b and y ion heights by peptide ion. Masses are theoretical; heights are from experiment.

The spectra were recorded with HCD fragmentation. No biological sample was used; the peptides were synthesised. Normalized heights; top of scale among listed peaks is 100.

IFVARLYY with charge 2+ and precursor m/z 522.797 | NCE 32
182.081 5 y1+
261.160 23 b2+
294.187 4 b5++
345.145 2 y2+
587.366 4 b5+
614.330 4 y4+
685.367 30 y5+
700.450 5 b6+
784.435 100 y6+
863.514 4 b7+
931.504 46 y7+

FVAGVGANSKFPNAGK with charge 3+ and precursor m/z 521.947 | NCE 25
247.144 14 b2+
318.181 2 b3+
486.267 3 y5+
545.786 8 y11++
595.320 3 y12++
623.831 13 y13++
633.336 2 y6+
659.349 100 y14++
708.883 6 y15++
962.505 1 y9+

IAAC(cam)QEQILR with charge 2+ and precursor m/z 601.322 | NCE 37
175.119 53 y1+
185.128 93 b2+
256.166 14 b3+
288.203 31 y2+
401.287 21 y3+
416.196 1 b4+
473.742 10 y7++
529.346 43 y4+
658.388 65 y5+
786.447 83 y6+
801.356 2 b7+
946.477 65 y7+
1017.515 100 y8+
1088.552 57 y9+

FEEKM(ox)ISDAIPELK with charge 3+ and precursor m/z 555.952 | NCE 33
147.113 9 y1+
243.650 8 y4++
260.197 31 y2+
277.118 16 b2+
341.149 2 b5++
389.239 4 y3+
406.161 3 b3+
441.207 3 b7++
486.292 100 y4+
498.721 7 b8++
534.256 8 b4+
599.376 8 y5+
630.847 3 y11++
670.413 8 y6+
681.291 8 b5+
695.368 3 y12++
703.829 3 b12++
759.890 2 y13++
785.440 12 y7+
794.375 3 b6+
872.472 10 y8+
985.556 3 y9+
996.434 3 b8+
1067.471 6 b9+
1132.592 2 y10+

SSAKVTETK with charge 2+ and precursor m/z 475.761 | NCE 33
147.113 50 y1+
175.071 27 b2+
246.108 2 b3+
248.160 100 y2+
353.211 19 y6++
374.203 12 b4+
377.203 9 y3+
388.729 26 y7++
432.245 36 y8++
473.272 26 b5+
478.251 50 y4+
574.320 12 b6+
577.319 83 y5+
703.362 24 b7+
705.414 43 y6+
776.451 42 y7+
804.410 6 b8+
863.483 5 y8+

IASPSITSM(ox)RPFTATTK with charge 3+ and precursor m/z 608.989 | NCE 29
147.113 14 y1+
185.128 73 b2+
248.160 10 y2+
272.160 25 b3+
349.208 6 y3+
420.245 3 y4+
521.293 3 y5+
534.779 2 y9++
578.295 9 y10++
579.303 2 b11++
628.819 45 y11++
685.361 28 y12++
728.877 51 y13++
738.879 2 b14++
757.409 9 b8+
765.414 7 y7+
777.403 91 y14++
820.919 100 y15++
856.438 48 y16++
1155.583 2 y10+
1256.630 4 y11+
1456.746 1 y13+

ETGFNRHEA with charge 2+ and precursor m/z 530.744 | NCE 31
387.188 16 y6++
415.699 24 y7++
466.223 41 y8++
486.220 32 b8++
626.300 31 y5+
705.331 15 b6+
773.369 17 y6+
830.390 100 y7+
842.390 20 b7+
931.438 25 y8+

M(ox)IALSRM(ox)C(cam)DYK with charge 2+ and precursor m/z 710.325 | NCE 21
147.113 8 y1+
261.127 5 b2+
310.176 100 y2+
332.164 7 b3+
445.248 3 b4+
555.741 3 b9++
580.265 4 y9++
637.272 3 b10++
975.402 3 y7+
1088.486 4 y8+
1110.474 70 b9+
1159.523 5 y9+
1273.537 8 b10+

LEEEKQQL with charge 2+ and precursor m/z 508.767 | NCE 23
132.102 40 y1+
243.134 66 b2+
260.160 17 y2+
372.177 5 b3+
379.190 19 b6++
387.703 17 y6++
388.219 10 y3+
443.219 17 b7++
501.219 3 b4+
516.314 40 y4+
645.357 59 y5+
757.373 33 b6+
774.399 100 y6+
885.431 16 b7+